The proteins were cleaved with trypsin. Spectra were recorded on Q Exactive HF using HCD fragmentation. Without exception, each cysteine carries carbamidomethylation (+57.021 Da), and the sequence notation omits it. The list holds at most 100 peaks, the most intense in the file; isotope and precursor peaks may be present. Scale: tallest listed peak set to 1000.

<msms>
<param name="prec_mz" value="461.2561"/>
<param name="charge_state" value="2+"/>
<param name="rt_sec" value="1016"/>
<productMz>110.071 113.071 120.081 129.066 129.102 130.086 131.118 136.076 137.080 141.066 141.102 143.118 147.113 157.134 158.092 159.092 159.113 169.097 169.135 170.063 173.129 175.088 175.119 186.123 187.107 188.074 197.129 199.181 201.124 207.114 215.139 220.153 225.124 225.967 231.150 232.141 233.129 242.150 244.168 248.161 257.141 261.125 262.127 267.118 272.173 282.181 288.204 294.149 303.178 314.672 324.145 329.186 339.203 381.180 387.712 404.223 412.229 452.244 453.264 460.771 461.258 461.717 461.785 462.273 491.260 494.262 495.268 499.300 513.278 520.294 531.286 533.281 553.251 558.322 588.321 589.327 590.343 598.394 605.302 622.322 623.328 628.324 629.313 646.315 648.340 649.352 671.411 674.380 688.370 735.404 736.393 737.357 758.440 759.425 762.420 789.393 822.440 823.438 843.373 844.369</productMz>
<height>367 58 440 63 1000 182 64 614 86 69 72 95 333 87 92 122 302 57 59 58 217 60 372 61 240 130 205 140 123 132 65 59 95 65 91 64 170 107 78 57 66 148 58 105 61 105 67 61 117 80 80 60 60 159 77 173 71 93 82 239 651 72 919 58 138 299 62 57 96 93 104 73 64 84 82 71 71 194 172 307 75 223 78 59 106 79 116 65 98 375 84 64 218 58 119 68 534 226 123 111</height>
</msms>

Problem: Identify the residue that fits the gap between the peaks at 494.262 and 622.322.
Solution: Observed 128.060, residue mass 128.059, matched to glutamine (Q).

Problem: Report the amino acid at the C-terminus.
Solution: K = lysine.

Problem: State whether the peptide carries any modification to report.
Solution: Modified: yes (oxidation on M6).

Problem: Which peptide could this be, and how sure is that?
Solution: VSLQIM[Oxidation]SK
Confidence in the match: very strong
Competing matches: none found

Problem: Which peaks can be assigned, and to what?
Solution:
147.113,y1
381.180,y3
494.262,y4
622.322,y5
735.404,y6
822.440,y7
187.107,b2
688.370,b6
129.102,y1-H2O
130.086,y1-NH3
558.322,y5-CH4SO
605.302,y5-NH3
671.411,y6-CH4SO
758.440,y7-CH4SO
169.097,b2-H2O
282.181,b3-H2O
159.113,a2
461.258,precursor++
495.268,y4 13C
623.328,y5 13C
823.438,y7 13C